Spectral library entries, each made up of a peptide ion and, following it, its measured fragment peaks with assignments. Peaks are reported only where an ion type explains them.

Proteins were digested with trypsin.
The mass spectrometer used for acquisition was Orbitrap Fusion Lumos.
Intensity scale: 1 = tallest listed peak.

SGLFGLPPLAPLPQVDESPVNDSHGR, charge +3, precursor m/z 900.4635
- mass_to_charge:120.081 intensity:0.070 ann:imm(F)
- mass_to_charge:167.118 intensity:0.019 ann:internal-PP-CO
- mass_to_charge:175.118 intensity:0.016 ann:y1
- mass_to_charge:183.149 intensity:0.038 ann:internal-LP-CO
- mass_to_charge:195.112 intensity:0.017 ann:internal-PP
- mass_to_charge:205.097 intensity:0.020 ann:internal-FG
- mass_to_charge:211.144 intensity:0.043 ann:internal-LP
- mass_to_charge:226.118 intensity:0.054 ann:internal-PQ
- mass_to_charge:240.133 intensity:0.023 ann:b3-H2O
- mass_to_charge:258.145 intensity:0.065 ann:b3
- mass_to_charge:282.180 intensity:0.065 ann:internal-PLA
- mass_to_charge:308.196 intensity:0.097 ann:internal-LPP
- mass_to_charge:325.186 intensity:0.019 ann:internal-PQV
- mass_to_charge:369.199 intensity:0.022 ann:y3
- mass_to_charge:379.233 intensity:0.260 ann:internal-PPLA
- mass_to_charge:387.201 intensity:0.022 ann:b4-H2O
- mass_to_charge:434.240 intensity:0.101 ann:a5
- mass_to_charge:440.213 intensity:0.030 ann:internal-PQVD
- mass_to_charge:444.222 intensity:0.077 ann:b5-H2O
- mass_to_charge:456.231 intensity:0.157 ann:y4
- mass_to_charge:462.234 intensity:0.080 ann:b5
- mass_to_charge:476.286 intensity:0.030 ann:internal-PPLAP
- mass_to_charge:492.315 intensity:0.022 ann:internal-PLAPL
- mass_to_charge:547.326 intensity:0.095 ann:a6
- mass_to_charge:557.306 intensity:0.061 ann:b6-H2O
- mass_to_charge:571.256 intensity:0.020 ann:y5
- mass_to_charge:575.311 intensity:0.037 ann:b6
- mass_to_charge:589.370 intensity:0.165 ann:internal-PPLAPL
- mass_to_charge:685.300 intensity:0.038 ann:y6
- mass_to_charge:881.420 intensity:0.210 ann:y8
- mass_to_charge:968.449 intensity:0.102 ann:y9
- mass_to_charge:1014.517 intensity:0.043 ann:y19 2+
- mass_to_charge:1079.486 intensity:0.036 ann:y10-H2O
- mass_to_charge:1097.498 intensity:0.086 ann:y10
- mass_to_charge:1212.524 intensity:0.117 ann:y11
- mass_to_charge:1311.586 intensity:0.065 ann:y12
- mass_to_charge:1536.698 intensity:0.233 ann:y14
- mass_to_charge:1746.838 intensity:0.208 ann:y16
- mass_to_charge:1817.870 intensity:0.038 ann:y17
- mass_to_charge:2107.042 intensity:0.117 ann:y20-H2O
- mass_to_charge:2125.062 intensity:1.000 ann:y20
Estimated probability: 0.99

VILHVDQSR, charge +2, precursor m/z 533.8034
- mass_to_charge:110.071 intensity:0.113 ann:imm(H)
- mass_to_charge:175.118 intensity:0.036 ann:y1
- mass_to_charge:185.165 intensity:0.374 ann:a2
- mass_to_charge:209.139 intensity:0.025 ann:internal-HV-CO
- mass_to_charge:213.160 intensity:0.270 ann:b2
- mass_to_charge:223.155 intensity:0.035 ann:internal-LH-CO
- mass_to_charge:237.133 intensity:0.028 ann:internal-HV
- mass_to_charge:245.124 intensity:0.010 ann:y2-NH3
- mass_to_charge:251.150 intensity:0.109 ann:internal-LH
- mass_to_charge:262.150 intensity:0.015 ann:y2
- mass_to_charge:326.242 intensity:0.011 ann:b3
- mass_to_charge:350.219 intensity:0.028 ann:internal-LHV
- mass_to_charge:352.158 intensity:0.011 ann:internal-HVD
- mass_to_charge:364.233 intensity:0.019 ann:internal-ILH
- mass_to_charge:372.200 intensity:0.012 ann:y3-H2O
- mass_to_charge:390.209 intensity:0.129 ann:y3
- mass_to_charge:435.306 intensity:0.043 ann:a4
- mass_to_charge:463.304 intensity:0.057 ann:b4
- mass_to_charge:505.235 intensity:0.200 ann:y4
- mass_to_charge:562.372 intensity:0.016 ann:b5
- mass_to_charge:604.304 intensity:0.427 ann:y5
- mass_to_charge:677.399 intensity:0.011 ann:b6
- mass_to_charge:724.337 intensity:0.013 ann:y6-NH3
- mass_to_charge:741.362 intensity:1.000 ann:y6
- mass_to_charge:854.449 intensity:0.810 ann:y7
- mass_to_charge:967.527 intensity:0.082 ann:y8
Estimated probability: 0.99